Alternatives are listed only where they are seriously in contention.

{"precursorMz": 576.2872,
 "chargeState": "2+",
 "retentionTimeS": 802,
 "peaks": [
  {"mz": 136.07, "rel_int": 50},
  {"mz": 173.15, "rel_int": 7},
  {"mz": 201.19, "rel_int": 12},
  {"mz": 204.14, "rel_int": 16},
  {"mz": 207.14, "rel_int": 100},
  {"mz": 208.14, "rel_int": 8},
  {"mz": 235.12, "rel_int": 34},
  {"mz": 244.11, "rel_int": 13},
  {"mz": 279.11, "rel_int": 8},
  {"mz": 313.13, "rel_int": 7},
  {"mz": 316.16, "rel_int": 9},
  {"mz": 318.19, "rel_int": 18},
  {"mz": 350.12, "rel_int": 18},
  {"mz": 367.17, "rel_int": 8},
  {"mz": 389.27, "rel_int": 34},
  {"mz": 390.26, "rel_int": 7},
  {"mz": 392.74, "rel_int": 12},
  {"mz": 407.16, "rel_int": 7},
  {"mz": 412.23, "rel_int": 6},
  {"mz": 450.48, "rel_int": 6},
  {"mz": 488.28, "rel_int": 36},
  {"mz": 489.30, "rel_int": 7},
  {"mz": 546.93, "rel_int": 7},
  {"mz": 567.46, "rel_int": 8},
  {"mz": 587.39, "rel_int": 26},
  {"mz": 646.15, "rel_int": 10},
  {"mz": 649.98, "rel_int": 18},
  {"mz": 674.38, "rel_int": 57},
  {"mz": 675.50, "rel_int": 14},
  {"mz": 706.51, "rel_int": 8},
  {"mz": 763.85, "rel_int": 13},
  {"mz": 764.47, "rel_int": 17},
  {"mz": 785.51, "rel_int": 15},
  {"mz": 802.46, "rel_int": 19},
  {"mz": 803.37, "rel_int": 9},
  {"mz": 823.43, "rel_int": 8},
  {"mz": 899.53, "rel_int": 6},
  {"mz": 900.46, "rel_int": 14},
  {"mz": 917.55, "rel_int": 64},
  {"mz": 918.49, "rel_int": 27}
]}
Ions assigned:
ion	m/z
Y immonium	136.07
y2+	204.14
a2+	207.14
b2+	235.12
y3+	318.19
b3+	350.12
y4+	389.27
y4+ 13C	390.26
y8-H2O++	392.74
y9-H2O++	450.48
y5+	488.28
y5+ 13C	489.30
parent-H2O++	567.46
y6+	587.39
y7+	674.38
y7+ 13C	675.50
y8-NH3+	785.51
y8+	802.46
y8+ 13C	803.37
y9-H2O+	899.53
y9-NH3+	900.46
y9+	917.55
y9+ 13C	918.49
Proposed peptide: AYDQSVVANGK (99%)
Formula: C49H78N14O18
Theoretical neutral mass: 1150.5619 Da
Mass error: -1.7 ppm
Bond coverage: 8 of 10
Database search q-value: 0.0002
From protein: Kelch repeat protein (Ccel_0108, B8I4E2)
Protein positions: 323-333
Species: Ruminiclostridium cellulolyticum
Observed mass: 1150.560 Da
Stretches of unproven order: A1-Y2, G10-K11

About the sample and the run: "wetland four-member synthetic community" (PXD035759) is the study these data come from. Protease: trypsin. Spectra were acquired by HCD fragmentation; the instrument was LTQ Orbitrap Elite. Fragment masses are of low resolution, good to about 0.5 m/z.